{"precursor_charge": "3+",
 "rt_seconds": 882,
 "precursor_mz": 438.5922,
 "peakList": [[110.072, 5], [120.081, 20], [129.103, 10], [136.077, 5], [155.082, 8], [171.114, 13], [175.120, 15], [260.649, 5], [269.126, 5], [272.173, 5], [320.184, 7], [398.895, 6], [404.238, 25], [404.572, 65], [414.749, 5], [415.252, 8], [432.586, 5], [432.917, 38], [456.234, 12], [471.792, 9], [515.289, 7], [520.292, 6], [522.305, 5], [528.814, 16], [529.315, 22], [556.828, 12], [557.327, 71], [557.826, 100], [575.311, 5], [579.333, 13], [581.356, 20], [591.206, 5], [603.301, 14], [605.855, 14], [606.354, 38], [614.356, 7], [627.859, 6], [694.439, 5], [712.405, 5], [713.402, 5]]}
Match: RNQGFLGIRPR
Match probability: 0.99
Modifications: none | Molecular formula: C57H96N22O14 | Bonds covered: 5 of 10 | From protein: CorA-like Mg2+ transporter protein (DEACI_2564, A0A8S0W3W7) | Location: 85-95
Peak labels:
120.081,Imm-F
175.120,y1
272.173,y2
432.586,parent-H2O^3
432.917,parent-NH3^3
456.234,b4
575.311,a5
579.333,y10^2
581.356,y5-NH3
603.301,b5
694.439,y6-NH3

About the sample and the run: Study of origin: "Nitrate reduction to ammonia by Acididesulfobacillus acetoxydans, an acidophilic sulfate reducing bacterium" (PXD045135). This sample is of Acididesulfobacillus acetoxydans origin. Recorded for this sample: strain: DSM 29876; material: cells; medium: anoxic basal medium with glycerol and yeast extract; time: mid-exponential phase; treatment: sulfate as electron acceptor (20 mM sulfate). Protease used: trypsin. Mass spectrometer Orbitrap Exploris 480, fragmentation HCD.